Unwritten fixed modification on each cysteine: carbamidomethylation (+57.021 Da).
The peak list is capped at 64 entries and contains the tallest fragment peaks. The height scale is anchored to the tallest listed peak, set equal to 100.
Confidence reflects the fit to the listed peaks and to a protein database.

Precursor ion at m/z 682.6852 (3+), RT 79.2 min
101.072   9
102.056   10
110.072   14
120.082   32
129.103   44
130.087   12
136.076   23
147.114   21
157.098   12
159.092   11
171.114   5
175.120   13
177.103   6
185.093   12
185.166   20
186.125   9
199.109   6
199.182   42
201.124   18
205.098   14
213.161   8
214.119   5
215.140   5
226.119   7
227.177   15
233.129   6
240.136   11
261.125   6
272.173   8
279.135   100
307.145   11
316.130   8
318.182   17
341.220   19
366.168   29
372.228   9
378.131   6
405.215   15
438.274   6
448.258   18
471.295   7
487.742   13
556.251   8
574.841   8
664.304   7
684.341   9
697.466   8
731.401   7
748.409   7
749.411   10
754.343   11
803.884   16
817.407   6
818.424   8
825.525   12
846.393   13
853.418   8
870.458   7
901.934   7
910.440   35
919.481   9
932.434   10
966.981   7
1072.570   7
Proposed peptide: IINVVGEPIDDRGPIECK + a sodium ion in place of a proton (+21.982 Da) (site open)
ID confidence: strong, 90%
Observed mass: 2045.034 Da
Marked peaks:
102.056	imm. E
129.103	y1-H2O
130.087	y1-NH3
147.114	y1
199.182	a2
227.177	b2
307.145	y2
341.220	b3
487.742	y8++
556.251	y9++
754.343	y13++
803.884	y14++
853.418	y15++
870.458	b16++
901.934	y16-NH3++
910.440	y16++
966.981	y17++
1072.570	b10

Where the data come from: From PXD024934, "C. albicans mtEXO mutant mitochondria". Organism: Candida albicans. Recorded for this sample: material: isolated mitochondria; extract: FASP trypsin digest. Proteolytic enzyme: trypsin. Run on LTQ Orbitrap Elite, fragmented with HCD.